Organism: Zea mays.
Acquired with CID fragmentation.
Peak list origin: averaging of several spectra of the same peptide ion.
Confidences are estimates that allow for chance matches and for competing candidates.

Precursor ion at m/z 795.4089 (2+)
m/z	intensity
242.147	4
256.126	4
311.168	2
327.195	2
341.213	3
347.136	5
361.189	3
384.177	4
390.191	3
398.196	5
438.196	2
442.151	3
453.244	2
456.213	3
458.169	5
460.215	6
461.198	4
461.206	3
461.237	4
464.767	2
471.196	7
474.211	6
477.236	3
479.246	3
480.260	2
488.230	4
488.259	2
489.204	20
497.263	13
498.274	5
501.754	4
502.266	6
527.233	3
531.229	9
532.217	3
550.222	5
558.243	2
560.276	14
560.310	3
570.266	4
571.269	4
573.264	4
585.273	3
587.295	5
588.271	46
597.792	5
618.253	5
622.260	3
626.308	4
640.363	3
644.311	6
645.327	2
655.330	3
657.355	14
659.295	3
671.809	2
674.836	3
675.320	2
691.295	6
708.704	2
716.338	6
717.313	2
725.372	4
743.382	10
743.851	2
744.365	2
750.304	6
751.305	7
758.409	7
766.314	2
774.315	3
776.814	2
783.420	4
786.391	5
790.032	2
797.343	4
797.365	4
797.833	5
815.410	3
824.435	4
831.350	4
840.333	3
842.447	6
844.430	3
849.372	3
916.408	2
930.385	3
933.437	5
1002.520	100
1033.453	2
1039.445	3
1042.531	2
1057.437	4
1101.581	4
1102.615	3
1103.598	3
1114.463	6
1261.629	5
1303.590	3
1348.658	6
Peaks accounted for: [(461.237, "y4"), (560.310, "y5"), (657.355, "y6"), (758.409, "y7"), (453.244, "y8(2+)"), (1002.520, "y9"), (501.754, "y9(2+)"), (1101.581, "y10"), (1261.629, "y11"), (1348.658, "y12"), (674.836, "y12(2+)"), (242.147, "b2"), (489.204, "b4"), (588.271, "b5"), (933.437, "b8"), (311.168, "b3-H2O"), (471.196, "b4-H2O"), (570.266, "b5-H2O"), (916.408, "b8-NH3"), (461.206, "a4"), (560.276, "a5"), (786.391, "prec-H2O(2+)"), (347.136, "int(SC[Carbamidomethyl]V)")]
Peptide candidates:
1) LQSC[Carbamidomethyl]VPFTPVTGQR [99%]
Share of listed intensity explained: 48%